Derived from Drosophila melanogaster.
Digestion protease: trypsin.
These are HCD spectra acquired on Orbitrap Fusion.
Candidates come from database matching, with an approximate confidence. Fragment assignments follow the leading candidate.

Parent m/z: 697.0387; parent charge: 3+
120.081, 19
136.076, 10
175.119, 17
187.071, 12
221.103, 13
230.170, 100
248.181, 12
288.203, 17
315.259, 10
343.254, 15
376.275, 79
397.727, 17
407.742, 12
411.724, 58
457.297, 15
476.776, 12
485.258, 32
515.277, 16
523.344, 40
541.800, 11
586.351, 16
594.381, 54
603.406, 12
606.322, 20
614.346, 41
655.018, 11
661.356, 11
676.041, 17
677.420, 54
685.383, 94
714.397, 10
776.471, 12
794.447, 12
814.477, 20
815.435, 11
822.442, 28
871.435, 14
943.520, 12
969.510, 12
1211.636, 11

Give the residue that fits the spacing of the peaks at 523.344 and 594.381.
The gap amounts to 71.037; the matching residue is alanine (A) at residue mass 71.037.

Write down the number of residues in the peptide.
Its length is 14 residues.

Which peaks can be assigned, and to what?
  376.275 y1
  523.344 y2
  594.381 y3
  515.277 b3
  614.346 b4
  685.383 b5
  822.442 b6
  411.724 b6^2
  969.510 b7
  485.258 b7^2
  541.800 b8^2
  1211.636 b9
  606.322 b9^2
  677.420 y4-64
  814.477 y5-64
  943.520 y6-64
  586.351 a4
  794.447 a6
  120.081 F immonium
  230.170 whole tag

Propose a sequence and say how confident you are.
(tmt)-NNGVAHFLEHM(ox)AFK(tmt) (99%)

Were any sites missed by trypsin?
No.